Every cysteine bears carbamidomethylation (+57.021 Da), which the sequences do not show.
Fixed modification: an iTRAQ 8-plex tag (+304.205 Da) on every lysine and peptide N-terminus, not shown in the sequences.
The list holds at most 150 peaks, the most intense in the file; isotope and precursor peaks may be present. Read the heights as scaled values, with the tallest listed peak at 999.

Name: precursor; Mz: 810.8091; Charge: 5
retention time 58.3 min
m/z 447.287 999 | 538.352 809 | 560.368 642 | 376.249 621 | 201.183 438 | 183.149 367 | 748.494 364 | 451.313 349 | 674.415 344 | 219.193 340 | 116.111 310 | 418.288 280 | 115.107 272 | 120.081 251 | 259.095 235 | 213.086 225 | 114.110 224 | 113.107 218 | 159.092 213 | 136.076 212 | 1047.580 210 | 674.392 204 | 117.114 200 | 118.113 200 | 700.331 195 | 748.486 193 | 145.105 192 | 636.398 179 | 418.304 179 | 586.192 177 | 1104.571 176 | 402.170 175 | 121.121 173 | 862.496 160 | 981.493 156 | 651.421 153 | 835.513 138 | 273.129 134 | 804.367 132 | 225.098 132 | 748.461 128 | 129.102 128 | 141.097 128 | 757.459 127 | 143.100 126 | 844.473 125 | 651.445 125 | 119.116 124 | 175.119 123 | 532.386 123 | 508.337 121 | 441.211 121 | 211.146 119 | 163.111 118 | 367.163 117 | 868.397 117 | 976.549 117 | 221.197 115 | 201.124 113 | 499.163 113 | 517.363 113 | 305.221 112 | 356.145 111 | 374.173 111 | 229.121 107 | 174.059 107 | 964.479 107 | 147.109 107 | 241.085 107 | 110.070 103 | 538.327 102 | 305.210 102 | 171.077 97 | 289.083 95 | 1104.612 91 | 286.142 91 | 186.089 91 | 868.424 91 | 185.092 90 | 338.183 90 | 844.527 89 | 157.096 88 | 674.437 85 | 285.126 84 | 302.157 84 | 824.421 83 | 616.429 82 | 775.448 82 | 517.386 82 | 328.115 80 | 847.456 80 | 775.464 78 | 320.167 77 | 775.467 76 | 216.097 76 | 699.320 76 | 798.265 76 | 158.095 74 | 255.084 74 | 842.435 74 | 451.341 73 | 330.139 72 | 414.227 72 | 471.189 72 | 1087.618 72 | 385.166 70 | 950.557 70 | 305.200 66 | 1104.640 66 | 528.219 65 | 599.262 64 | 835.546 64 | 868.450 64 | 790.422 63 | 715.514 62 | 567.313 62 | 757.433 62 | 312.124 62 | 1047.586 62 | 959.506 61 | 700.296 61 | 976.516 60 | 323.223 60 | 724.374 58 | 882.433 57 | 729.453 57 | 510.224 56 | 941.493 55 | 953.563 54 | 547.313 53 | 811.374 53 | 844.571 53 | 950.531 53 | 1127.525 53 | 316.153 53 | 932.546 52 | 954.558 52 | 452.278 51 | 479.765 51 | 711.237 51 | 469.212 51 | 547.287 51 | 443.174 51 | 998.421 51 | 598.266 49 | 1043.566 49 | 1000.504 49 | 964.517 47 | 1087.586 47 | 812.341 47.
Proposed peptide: AAINTSNAGVEEAMNWLLSHMDDPDIDSPISK (prob. 90%)
Chemical formula: C160[13C]14H277N45[15N]2O59S2; Calculated monoisotopic mass: 4048.9972 Da; Mass error: +3.0 ppm; Share of listed intensity explained: 40%; Bond coverage: 15 of 31; Neutral mass: 4049.009 Da
Peak assignments: 110.070 is imm(H), 113.107 is reporter, 114.110 is reporter, 115.107 is reporter, 116.111 is reporter, 117.114 is reporter, 118.113 is reporter, 119.116 is reporter, 121.121 is reporter, 159.092 is imm(W), 286.142 is int. GVE, 316.153 is int. IDS, 328.115 is int. DDP, 330.139 is int. SNAG, 338.183 is int. LSH, 376.249 is b1, 447.287 is b2, 451.313 is y1, 499.163 is int. HMDD, 532.386 is a3, 538.352 is y2, 560.368 is b3, 651.445 is y3, 674.415 is b4, 748.486 is y4, 757.459 is b5-H2O, 775.464 is b5, 835.513 is y5, 844.473 is b6-H2O, 862.496 is b6, 932.546 is y6-H2O, 950.557 is y6, 959.506 is b7-NH3, 976.549 is b7, 1047.580 is b8, 1087.586 is b9-NH3, 1104.612 is b9

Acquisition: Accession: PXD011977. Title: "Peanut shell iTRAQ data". Sample: Arachis hypogaea. Recorded for this sample: run type: fraction series; material: shell; extract: high-pH reversed-phase peptide fraction; itraq channels: mixed treatment conditions. Proteolysis was carried out with trypsin. The instrument was TripleTOF 5600.